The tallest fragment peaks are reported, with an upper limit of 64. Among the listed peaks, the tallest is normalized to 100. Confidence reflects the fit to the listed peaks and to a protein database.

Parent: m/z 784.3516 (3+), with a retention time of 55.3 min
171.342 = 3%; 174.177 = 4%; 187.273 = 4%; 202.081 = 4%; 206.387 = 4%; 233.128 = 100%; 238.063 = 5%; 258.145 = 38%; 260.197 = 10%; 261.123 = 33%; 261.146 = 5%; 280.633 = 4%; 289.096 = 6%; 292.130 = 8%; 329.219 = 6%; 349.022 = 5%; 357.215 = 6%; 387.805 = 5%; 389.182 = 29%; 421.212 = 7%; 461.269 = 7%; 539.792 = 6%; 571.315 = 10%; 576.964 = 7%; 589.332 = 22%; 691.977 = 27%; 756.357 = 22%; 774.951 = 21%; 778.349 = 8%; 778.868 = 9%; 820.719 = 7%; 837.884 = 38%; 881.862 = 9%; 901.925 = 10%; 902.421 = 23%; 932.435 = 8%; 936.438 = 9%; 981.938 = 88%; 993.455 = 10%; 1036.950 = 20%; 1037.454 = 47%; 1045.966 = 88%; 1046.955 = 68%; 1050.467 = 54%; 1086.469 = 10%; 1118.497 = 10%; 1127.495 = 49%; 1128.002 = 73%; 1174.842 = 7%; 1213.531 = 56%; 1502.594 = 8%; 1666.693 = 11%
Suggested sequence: PYQC(+57.02)QYC(+57.02)IFRC(+57.02)ADQSNLK
Estimated confidence: 99%
Calculated mass: 2350.0293 Da
Precursor mass error: +1.6 ppm
Bond coverage: 9 of 17
Source protein: Zinc finger protein 711 (ZNF711, Q9Y462)
Organism: Homo sapiens
Precursor neutral mass: 2350.033 Da
Residues whose order the peaks leave open: C7-D13, S15-N16, L17-K18
Peak identities: y2 at 260.197, y4 at 461.269, y5 at 589.332, y12++ at 756.357, y13++ at 837.884, y14++ at 901.925, y15++ at 981.938, y16++ at 1045.966, y17++ at 1127.495, b2 at 261.123, b3 at 389.182, b13++ at 881.862, y3-NH3 at 357.215, y5-H2O at 571.315, y16-H2O++ at 1036.950, y16-NH3++ at 1037.454, y17-H2O++ at 1118.497, a2 at 233.128, precursor-H2O+++ at 778.349, int. SN at 202.081, int. QC(+57.02) at 289.096, int. YQ at 292.130, y17++ M+1 at 1128.002

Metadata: Derived from Homo sapiens. The sample: strain: U2OS; extract: His10-SUMO-2 conjugate purification (denaturing). Cleaved with trypsin. Fragmentation technique: HCD.